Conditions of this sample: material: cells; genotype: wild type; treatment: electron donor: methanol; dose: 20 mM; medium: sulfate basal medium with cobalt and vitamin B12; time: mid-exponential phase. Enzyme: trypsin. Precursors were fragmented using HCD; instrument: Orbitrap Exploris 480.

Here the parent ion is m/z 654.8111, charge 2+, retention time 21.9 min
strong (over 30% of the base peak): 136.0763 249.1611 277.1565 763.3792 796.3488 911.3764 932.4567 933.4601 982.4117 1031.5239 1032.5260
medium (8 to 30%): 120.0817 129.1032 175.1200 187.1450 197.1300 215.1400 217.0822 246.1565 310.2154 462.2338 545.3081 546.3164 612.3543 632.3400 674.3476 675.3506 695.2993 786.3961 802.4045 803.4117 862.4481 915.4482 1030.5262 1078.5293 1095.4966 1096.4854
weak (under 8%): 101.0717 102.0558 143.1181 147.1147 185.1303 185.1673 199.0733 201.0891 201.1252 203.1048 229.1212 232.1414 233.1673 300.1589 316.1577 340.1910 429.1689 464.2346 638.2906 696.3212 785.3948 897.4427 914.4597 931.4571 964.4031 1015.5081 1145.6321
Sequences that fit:
1) ETSEVMGITEGR, highly likely, 90%
Calculated monoisotopic mass: 1307.6027 Da
Mass error: +3.8 ppm
Matched intensity: 12%
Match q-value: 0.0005
Residues the ladder does not order: E1-T2, S3-E4, G7-I8, T9-E10
Assigned peaks:
102.0558 → a1
175.1200 → y1
203.1048 → a2
232.1414 → y2
429.1689 → b4-H2O
462.2338 → y4
632.3400 → y6
763.3792 → y7
862.4481 → y8
1078.5293 → y10
Probable second peptide in the scan: YIVEQEGLEAR (2+, m/z 653.84): y2 246.1565, b2 277.1565, y5 545.3081, y6 674.3476, y7 802.4045, y8 931.4571, y9 1030.5262